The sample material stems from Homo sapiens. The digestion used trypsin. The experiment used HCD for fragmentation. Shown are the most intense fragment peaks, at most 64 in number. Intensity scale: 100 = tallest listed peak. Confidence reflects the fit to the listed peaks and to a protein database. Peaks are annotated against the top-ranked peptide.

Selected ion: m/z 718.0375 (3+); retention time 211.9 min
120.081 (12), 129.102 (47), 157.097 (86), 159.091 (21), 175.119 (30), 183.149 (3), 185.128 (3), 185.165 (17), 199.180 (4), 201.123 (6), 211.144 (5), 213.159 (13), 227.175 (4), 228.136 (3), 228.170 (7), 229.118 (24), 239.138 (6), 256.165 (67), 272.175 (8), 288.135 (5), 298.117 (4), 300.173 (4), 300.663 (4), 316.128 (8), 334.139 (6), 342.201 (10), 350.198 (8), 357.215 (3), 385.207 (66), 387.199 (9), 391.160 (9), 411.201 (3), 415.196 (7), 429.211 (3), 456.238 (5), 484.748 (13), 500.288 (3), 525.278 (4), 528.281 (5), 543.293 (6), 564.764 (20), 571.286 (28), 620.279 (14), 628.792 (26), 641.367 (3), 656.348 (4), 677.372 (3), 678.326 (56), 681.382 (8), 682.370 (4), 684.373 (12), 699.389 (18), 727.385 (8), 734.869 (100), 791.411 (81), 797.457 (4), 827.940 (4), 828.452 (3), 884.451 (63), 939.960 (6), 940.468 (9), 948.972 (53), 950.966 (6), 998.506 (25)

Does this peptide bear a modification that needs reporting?
Yes, the following: carbamylation on the N-terminus and carbamidomethylation on C9.

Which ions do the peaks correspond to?
175.119 y1, 387.199 y3, 300.663 y5(2+), 699.389 y6, 350.198 y6(2+), 456.238 y8(2+), 484.748 y9(2+), 564.764 y10(2+), 628.792 y11(2+), 678.326 y12(2+), 734.869 y13(2+), 791.411 y14(2+), 884.451 y15(2+), 948.972 y16(2+), 998.506 y17(2+), 157.097 b1, 256.165 b2, 385.207 b3, 571.286 b4, 684.373 b5, 797.457 b6, 681.382 y6-H2O, 620.279 y11-NH3(2+), 939.960 y16-H2O(2+), 129.102 a1, 228.170 a2, 357.215 a3, 543.293 a4, 185.165 internal IV-CO, 199.180 internal II-CO, 201.123 internal VE-CO, 213.159 internal IV, 227.175 internal II, 228.136 internal VQ, 229.118 internal VE, 272.175 internal WI-CO, 288.135 internal EW-CO, 298.117 internal EW-H2O, 300.173 internal WI, 316.128 internal EW, 411.201 internal EWI-H2O, 415.196 internal VEW, 429.211 internal EWI, 525.278 internal PDVGR, 528.281 internal VEWI, 159.091 W immonium, 940.468 y16-H2O(2+)+i

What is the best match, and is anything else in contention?
1) [+43.0058]-LVEWIIVQC[+57.0215]GPDVGRPDR	0.99